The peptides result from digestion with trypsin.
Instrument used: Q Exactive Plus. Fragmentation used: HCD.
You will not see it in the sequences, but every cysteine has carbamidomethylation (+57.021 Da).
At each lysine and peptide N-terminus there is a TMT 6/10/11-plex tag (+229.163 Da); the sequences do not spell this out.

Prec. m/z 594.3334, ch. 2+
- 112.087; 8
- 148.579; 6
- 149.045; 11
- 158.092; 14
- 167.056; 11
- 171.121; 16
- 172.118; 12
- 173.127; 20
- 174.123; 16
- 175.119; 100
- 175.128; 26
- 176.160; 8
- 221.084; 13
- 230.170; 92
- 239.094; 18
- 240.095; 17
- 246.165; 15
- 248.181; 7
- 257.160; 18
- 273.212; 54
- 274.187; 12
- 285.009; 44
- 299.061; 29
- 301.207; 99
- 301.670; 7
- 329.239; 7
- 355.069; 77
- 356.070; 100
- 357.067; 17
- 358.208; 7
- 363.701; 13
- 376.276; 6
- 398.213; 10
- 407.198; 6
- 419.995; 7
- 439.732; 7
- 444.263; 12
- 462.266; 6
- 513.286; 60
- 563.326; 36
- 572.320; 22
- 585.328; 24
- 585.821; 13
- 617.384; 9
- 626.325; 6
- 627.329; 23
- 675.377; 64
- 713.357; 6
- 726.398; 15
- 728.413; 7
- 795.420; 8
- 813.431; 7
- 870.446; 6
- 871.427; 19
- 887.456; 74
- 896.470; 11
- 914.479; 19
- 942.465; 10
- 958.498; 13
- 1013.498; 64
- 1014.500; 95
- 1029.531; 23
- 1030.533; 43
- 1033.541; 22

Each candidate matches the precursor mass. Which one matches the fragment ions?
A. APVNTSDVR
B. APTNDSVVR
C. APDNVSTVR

APDNVSTVR, labeled C. Compare the matched b and y ions: 5 for A, 5 for B and 11 for C.

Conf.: 0.99
Annotated peaks: 112.087 is immonium R-NH3, 158.092 is y1-NH3, 175.119 is y1, 230.170 is intact tag, 257.160 is y2-NH3, 273.212 is a1, 274.187 is y2, 301.207 is b1, 358.208 is y3-NH3, 462.266 is y4, 513.286 is b3, 585.328 is precursor-H2O++, 585.821 is precursor-NH3++, 627.329 is b4, 675.377 is y6, 726.398 is b5, 795.420 is b6-H2O, 813.431 is b6, 887.456 is y8, 896.470 is b7-H2O, 914.479 is b7